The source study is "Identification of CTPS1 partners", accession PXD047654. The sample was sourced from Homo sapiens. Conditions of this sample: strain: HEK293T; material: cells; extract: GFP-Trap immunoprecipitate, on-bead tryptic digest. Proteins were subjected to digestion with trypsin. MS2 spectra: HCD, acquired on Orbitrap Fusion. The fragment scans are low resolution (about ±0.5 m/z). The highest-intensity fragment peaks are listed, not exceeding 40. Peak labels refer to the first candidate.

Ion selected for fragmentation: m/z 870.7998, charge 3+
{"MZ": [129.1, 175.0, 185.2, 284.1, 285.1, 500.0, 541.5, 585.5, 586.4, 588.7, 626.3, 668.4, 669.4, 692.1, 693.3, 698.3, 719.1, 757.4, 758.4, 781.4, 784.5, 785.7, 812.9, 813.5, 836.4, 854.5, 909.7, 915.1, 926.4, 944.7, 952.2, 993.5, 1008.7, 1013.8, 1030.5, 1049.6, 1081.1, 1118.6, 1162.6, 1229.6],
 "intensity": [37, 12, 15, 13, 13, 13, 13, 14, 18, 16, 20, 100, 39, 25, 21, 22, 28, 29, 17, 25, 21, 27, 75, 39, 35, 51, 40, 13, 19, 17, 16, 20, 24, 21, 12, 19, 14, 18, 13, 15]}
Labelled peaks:
| m/z | ion |
|---|---|
| 175.0 | y1 +R |
| 668.4 | y6 |
| 781.4 | y7 +I |
| 909.7 | y8 +K |
| 1008.7 | y9 +V |
| 1049.6 | y18^2 |
| 626.3 | b5 |
| 1229.6 | b10 |
| 812.9 | b21^3 |
| 185.2 | a2 |
| 669.4 | y6+i |
Proposed sequence: VIYHLDEEETPYLVKIPVPAER
Estimated confidence: fairly confident
Modified residues: none; Theoretical neutral mass: 2609.3741 Da; Bonds covered: 8 of 21; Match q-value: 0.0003; Source protein: Segment polarity protein dishevelled homolog DVL-2 (DVL2, O14641); Order not fixed by the main ion series: V1-H4, D6-T10, P11-L13, P17-E21